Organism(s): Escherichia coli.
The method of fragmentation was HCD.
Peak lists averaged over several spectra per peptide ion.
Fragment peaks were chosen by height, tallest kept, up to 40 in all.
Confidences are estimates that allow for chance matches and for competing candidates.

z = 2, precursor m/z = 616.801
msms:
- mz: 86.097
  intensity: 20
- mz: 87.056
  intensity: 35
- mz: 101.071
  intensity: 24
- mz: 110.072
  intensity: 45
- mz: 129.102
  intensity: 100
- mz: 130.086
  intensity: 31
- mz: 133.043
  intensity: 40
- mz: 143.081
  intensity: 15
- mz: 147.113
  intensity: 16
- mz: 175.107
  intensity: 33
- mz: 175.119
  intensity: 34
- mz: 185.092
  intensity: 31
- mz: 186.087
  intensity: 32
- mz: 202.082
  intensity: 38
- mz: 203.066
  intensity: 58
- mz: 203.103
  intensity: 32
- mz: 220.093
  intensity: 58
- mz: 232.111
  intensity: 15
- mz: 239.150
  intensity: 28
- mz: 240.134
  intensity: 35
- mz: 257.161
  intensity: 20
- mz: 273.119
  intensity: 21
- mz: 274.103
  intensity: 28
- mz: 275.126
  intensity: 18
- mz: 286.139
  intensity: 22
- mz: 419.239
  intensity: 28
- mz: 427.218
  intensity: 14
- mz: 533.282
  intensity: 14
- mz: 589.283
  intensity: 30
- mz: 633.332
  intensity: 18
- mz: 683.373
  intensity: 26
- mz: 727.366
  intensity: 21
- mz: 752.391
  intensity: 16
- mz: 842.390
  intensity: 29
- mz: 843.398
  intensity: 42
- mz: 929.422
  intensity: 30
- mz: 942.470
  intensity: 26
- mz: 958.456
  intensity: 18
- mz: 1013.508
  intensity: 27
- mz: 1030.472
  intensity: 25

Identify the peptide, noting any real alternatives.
{"KQPETVC[+57.0215]VANS": "99%"}

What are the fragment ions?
{"220.093": "y(2)", "257.161": "b(2)", "683.373": "b(6)", "843.398": "b(7)", "942.470": "b(8)", "1013.508": "b(9)", "202.082": "y(2)-H2O", "203.066": "y(2)-NH3", "273.119": "y(3)-H2O", "274.103": "y(3)-NH3", "239.150": "b(2)-H2O", "240.134": "b(2)-NH3", "427.218": "internal PETV", "87.056": "N immonium", "101.071": "Q immonium", "133.043": "C(cam) immonium"}

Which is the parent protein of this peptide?
Inner membrane transport protein YdhP (ydhP, P77389), residues 379 to 389.

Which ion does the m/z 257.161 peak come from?
What appears at m/z 257.161 is b(2), namely the first 2 residues (KQ), charge 1+.

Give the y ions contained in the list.
y2.

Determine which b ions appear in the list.
b2, b6, b7, b8 and b9.